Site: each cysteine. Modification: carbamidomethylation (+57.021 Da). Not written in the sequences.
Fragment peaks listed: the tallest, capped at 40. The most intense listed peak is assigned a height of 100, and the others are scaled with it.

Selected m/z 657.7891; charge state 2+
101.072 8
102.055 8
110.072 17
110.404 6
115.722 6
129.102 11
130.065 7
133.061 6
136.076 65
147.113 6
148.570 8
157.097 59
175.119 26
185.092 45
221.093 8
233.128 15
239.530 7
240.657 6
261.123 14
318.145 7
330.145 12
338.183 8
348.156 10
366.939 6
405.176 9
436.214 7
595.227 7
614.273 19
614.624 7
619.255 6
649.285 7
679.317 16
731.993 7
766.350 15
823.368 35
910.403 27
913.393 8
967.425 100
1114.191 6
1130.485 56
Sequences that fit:
1) SPYGSGSGWSSSR (near certain)
Modified residues: none
Monoisotopic mass: 1313.5636 Da
Matched intensity: 78%
Backbone bonds with an ion: 9 of 12
Precursor neutral mass: 1313.564 Da
Specificity: one end was not made by the enzyme
Order not fixed by the main ion series: G8-W9
Annotation: 175.119 y1; 436.214 y4; 679.317 y6; 766.350 y7; 823.368 y8; 910.403 y9; 967.425 y10; 1130.485 y11; 614.273 y12^2+; 185.092 b2; 348.156 b3; 405.176 b4; 330.145 b3-18; 157.097 a2; 221.093 internal-YG; 233.128 internal-PY-28; 261.123 internal-PY; 318.145 internal-PYG; 136.076 imm. Y

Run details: Organisms in this study: Homo sapiens and Mycobacterium tuberculosis H37Rv. EBC lyophilised; 35 µg protein in 5% SDS, TCEP/chloroacetamide, S-Trap trypsin digestion; nanoLC C18 50 cm, 60 min gradient, Q Exactive HF-X DDA top12 HCD; Mascot search against human and M. tuberculosis H37Rv. Conditions of this sample: material: exhaled breath condensate; extract: total protein, trypsin digest. Protein cleavage by trypsin. Instrument: Q Exactive HF-X.